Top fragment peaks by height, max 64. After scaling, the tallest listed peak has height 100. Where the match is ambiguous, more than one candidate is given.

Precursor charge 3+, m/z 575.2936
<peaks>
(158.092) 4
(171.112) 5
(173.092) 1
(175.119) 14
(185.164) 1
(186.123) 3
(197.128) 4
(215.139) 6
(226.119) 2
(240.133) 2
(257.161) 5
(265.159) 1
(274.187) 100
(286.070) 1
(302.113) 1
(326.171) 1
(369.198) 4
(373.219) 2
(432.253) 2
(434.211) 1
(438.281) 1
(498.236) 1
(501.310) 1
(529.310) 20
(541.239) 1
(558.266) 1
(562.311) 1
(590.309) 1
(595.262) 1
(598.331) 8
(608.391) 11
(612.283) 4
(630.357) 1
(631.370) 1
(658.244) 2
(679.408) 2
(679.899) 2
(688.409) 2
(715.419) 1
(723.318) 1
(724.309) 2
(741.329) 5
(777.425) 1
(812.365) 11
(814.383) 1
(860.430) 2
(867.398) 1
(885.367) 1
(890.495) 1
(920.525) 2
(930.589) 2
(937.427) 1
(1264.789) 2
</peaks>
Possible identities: {"KGFDQEEIFEKPTR": 0.90}
PTMs: none
Chemical formula: C77H118N20O25
Explained intensity: 12%
Bond coverage: 6 of 13
Measured neutral mass: 1722.859 Da
Residues the ladder does not order: K1-G2, F3-I8, P12-T13
Peak assignments:
- y1-NH3, 158.092
- y1, 175.119
- b2, 186.123
- y3, 373.219
- y4, 501.310
- b5-H2O, 558.266
- b10 2+, 612.283
- y5, 630.357
- y6, 777.425

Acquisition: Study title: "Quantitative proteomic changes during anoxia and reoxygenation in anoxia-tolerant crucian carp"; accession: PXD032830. Conditions of this sample: organism: Carassius carassius. Proteolytic enzyme: trypsin. The instrument used was Q Exactive.